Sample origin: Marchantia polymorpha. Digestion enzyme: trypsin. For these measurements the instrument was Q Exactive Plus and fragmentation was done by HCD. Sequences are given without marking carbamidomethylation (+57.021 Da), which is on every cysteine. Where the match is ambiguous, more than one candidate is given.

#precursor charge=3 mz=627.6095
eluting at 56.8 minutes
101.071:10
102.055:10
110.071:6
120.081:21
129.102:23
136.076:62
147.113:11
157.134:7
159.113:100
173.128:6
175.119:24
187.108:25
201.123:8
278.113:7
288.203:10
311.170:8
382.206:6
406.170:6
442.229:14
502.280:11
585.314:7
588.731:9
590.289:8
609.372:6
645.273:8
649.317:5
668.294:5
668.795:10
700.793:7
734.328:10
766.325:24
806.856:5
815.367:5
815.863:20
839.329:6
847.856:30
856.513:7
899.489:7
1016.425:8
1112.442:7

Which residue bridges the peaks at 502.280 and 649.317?
With a residue mass of 147.035, methionine (M) with oxidation matches the gap of 147.037.

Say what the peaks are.
| m/z | ion |
|---|---|
| 175.119 | y1 |
| 502.280 | y4 |
| 649.317 | y5 |
| 1016.425 | y8 |
| 588.731 | y9++ |
| 645.273 | y10++ |
| 766.325 | y12++ |
| 847.856 | y13++ |
| 187.108 | b2 |
| 585.314 | y5-CH4SO |
| 815.367 | y7-CH4SO |
| 700.793 | y11-NH3++ |
| 734.328 | y12-CH4SO++ |
| 159.113 | a2 |
| 278.113 | int(YN) |
| 406.170 | int(YNQ) |
| 101.071 | imm Q |
| 110.071 | imm H |
| 136.076 | imm Y |

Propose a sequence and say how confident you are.
SVYNQLCHDDM(+15.99)PMVR
Match probability: 95%
Alternatives: none close

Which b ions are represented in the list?
b2.

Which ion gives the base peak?
The peak at m/z 159.113 belongs to a2, i.e. the first 2 residues (SV), charge 1+, minus CO.

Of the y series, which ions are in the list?
y1, y4, y5, y8, y9, y10, y12 and y13.

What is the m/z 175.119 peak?
The peak at m/z 175.119 comes from y1, that is, the last residue (R), charge 1+.